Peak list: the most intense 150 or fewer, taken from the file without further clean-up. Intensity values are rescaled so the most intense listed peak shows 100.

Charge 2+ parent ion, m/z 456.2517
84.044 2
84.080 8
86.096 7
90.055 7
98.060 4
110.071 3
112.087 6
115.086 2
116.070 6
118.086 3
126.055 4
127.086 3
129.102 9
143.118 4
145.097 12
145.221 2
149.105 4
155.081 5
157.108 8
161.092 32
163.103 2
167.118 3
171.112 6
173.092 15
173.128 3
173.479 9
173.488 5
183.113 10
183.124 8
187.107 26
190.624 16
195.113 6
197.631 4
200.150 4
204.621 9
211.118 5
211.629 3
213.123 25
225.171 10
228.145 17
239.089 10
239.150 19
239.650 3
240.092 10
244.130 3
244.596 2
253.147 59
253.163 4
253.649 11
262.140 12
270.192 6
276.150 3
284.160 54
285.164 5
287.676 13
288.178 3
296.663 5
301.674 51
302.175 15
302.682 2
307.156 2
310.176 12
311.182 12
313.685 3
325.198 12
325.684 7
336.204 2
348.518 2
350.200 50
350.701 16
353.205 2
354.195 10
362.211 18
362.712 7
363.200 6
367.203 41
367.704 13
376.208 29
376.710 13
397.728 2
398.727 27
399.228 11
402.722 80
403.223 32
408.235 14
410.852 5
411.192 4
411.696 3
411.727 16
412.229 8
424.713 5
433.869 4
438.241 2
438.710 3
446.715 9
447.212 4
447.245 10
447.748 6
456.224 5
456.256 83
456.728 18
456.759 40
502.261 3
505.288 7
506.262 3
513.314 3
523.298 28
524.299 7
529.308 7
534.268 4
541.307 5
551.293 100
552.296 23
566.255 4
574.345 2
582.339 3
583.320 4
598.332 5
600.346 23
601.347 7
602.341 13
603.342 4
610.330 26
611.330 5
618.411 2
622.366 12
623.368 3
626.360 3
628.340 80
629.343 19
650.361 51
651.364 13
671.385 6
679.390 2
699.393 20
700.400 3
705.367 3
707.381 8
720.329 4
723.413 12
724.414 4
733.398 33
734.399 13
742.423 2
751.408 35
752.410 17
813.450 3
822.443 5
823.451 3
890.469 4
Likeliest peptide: RAPPEVTAA - secure
Mods: none; Elemental formula: C39H66N12O13; Calculated mass: 910.4872 Da; Stretches of unproven order: R1-A2
Interpreted peaks: 84.044 imm E-H2O, 90.055 y1+, 112.087 imm R-NH3, 161.092 y2+, 200.150 a2+, 211.118 b2-NH3+, 211.629 b4++, 228.145 b2+, 244.130 y3-H2O+, 262.140 y3+, 276.150 b5++, 325.198 b3+, 325.684 b6++, 367.203 b7-H2O++, 367.704 b7-H2O++ 13C, 376.208 b7++, 376.710 b7++ 13C, 402.722 b8-H2O++, 403.223 b8-H2O++ 13C, 411.727 b8++, 412.229 b8++ 13C, 447.245 p-H2O++, 447.748 p-H2O++ 13C, 523.298 a5+, 524.299 a5+ 13C, 534.268 b5-NH3+, 551.293 b5+, 552.296 b5+ 13C, 622.366 a6+, 623.368 a6+ 13C, 650.361 b6+, 651.364 b6+ 13C, 723.413 a7+, 724.414 a7+ 13C, 733.398 b7-H2O+, 734.399 b7-H2O+ 13C, 751.408 b7+, 752.410 b7+ 13C, 822.443 b8+, 823.451 b8+ 13C

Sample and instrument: Taxonomy: Homo sapiens. Experimental condition: run type: fraction series; strain: SK-N-MC expressing HLA-A*02:01; material: cells; health: Ewing sarcoma; treatment: interferon gamma; dose: 100 IU/mL; time: 24 h; extract: HLA class I peptides (bb7.2 immunoprecipitation); fraction: 9. Digestion protocol: none (no protease). Instrument: Orbitrap Fusion, HCD.